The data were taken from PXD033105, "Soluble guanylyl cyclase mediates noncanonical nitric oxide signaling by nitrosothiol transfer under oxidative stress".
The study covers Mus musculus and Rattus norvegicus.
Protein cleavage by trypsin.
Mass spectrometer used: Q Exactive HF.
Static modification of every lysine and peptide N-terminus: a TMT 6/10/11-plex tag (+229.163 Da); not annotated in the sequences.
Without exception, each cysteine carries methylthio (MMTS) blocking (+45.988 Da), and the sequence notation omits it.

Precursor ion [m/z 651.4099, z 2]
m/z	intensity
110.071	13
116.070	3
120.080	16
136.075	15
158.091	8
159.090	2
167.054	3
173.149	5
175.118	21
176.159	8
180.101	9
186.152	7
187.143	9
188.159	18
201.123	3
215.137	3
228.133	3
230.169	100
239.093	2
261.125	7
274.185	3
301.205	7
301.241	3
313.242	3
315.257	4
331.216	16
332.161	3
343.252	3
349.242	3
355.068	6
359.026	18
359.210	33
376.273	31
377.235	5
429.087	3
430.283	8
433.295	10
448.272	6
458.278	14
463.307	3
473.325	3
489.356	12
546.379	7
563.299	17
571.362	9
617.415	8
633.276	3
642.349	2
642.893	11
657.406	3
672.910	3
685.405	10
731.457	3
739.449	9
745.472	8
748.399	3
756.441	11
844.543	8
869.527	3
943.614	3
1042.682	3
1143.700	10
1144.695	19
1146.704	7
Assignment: EVLNALGK
How sure: 99%
Modifications: only the fixed ones
Calculated mass: 1300.8120 Da
Bond coverage: 7 of 7
Neutral mass: 1300.805 Da
Ion assignments:
376.273,y1 +K
433.295,y2 +G
546.379,y3 +L
617.415,y4 +A
731.457,y5 +N
844.543,y6 +L
943.614,y7 +V
359.210,b1 +E
458.278,b2 +V
571.362,b3 +L
685.405,b4 +N
756.441,b5 +A
869.527,b6 +L
331.216,a1
430.283,a2
657.406,a4
642.893,prec-17(2+)
230.169,whole tag